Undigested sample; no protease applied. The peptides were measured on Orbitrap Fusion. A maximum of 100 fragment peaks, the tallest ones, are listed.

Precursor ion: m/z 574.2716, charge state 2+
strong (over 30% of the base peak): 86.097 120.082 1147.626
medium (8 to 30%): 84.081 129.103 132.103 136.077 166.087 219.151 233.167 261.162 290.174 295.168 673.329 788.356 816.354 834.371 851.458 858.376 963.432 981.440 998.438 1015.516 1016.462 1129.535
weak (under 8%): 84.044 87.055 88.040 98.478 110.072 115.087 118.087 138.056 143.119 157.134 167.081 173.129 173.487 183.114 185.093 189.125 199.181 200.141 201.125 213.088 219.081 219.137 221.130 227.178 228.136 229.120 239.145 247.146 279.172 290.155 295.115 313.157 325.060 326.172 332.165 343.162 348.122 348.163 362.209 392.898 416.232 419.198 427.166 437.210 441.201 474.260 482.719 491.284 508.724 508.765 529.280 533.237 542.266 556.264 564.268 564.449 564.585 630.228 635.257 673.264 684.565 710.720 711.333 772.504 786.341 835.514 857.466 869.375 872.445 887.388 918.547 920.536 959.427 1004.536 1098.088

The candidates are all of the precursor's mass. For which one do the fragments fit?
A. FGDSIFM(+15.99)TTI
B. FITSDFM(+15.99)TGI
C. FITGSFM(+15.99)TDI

B
Looking at matched b and y ions, we get 1 for A, 12 for B and 5 for C.

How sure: 99%
Peak identities: {"L/I immonium": 86.097, "D immonium": 88.040, "F immonium": 120.082, "y1": 132.103, "y2": 189.125, "a2": 233.167, "b2": 261.162, "y3": 290.174, "b3": 362.209, "y4-H2O": 419.198, "y4": 437.210, "b5": 564.268, "b6": 711.333, "y7": 786.341, "b7": 858.376, "y8-H2O": 869.375, "y8": 887.388, "b8": 959.427, "b9-H2O": 998.438}